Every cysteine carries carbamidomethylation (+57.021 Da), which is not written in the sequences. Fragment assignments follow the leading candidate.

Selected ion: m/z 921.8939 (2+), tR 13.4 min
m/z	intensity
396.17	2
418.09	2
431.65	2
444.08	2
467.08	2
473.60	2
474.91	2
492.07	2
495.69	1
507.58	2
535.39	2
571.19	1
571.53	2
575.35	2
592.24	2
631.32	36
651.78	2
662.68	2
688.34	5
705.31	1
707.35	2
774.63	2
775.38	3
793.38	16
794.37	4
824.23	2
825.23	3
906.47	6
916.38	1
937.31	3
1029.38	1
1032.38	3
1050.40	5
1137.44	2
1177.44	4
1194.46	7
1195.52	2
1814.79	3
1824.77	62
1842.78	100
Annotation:
- 793.38: y7
- 1050.40: b9
- 1137.44: b10 +S
- 688.34: y6-H2O
- 775.38: y7-H2O
Putative IDs:
  EATSVYHDM(+15.99)SIDSPM(+15.99)K: weak, 60%

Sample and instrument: organism=Homo sapiens. Digested with trypsin. Measured on timsTOF Pro (CID).